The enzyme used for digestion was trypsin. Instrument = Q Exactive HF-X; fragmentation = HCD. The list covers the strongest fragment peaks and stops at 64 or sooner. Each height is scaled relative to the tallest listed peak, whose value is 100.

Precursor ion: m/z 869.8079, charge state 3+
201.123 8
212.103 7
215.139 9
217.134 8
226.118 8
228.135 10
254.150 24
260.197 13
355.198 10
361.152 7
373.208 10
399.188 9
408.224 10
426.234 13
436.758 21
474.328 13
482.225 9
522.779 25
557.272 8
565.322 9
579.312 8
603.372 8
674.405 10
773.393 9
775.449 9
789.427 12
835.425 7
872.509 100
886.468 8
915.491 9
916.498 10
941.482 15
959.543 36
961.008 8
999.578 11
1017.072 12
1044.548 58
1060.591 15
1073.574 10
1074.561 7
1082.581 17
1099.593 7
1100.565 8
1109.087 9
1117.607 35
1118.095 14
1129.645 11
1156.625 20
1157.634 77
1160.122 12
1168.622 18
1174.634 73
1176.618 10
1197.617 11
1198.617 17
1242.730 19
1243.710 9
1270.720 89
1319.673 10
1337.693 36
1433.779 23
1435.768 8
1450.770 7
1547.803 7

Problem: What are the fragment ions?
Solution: 260.197 -> y2; 474.328 -> y4; 603.372 -> y5; 674.405 -> y6; 775.449 -> y7; 872.509 -> y8; 436.758 -> y8²⁺; 959.543 -> y9; 1060.591 -> y10; 1117.607 -> y11; 1174.634 -> y12; 1337.693 -> y13; 1450.770 -> y14; 1017.072 -> y19²⁺; 1082.581 -> y20²⁺; 1118.095 -> y21²⁺; 1168.622 -> y22²⁺; 373.208 -> b4; 915.491 -> b9; 1044.548 -> b10; 522.779 -> b10²⁺; 1157.634 -> b11; 579.312 -> b11²⁺; 1270.720 -> b12; 1433.779 -> b13; 1547.803 -> b15; 1099.593 -> y11-H2O; 1100.565 -> y11-NH3; 1156.625 -> y12-H2O; 1319.673 -> y13-H2O; 916.498 -> y17-NH3²⁺; 1073.574 -> y20-H2O²⁺; 1160.122 -> y22-NH3²⁺; 254.150 -> b3-H2O; 355.198 -> b4-H2O; 426.234 -> b5-H2O; 557.272 -> b6-H2O; 1129.645 -> a11; 1242.730 -> a12; 201.123 -> TV internal; 215.139 -> TI internal; 399.188 -> PTAE internal

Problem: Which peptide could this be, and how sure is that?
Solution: {"ATVTAMIARELLYGGTSPTAETILK": "99%"}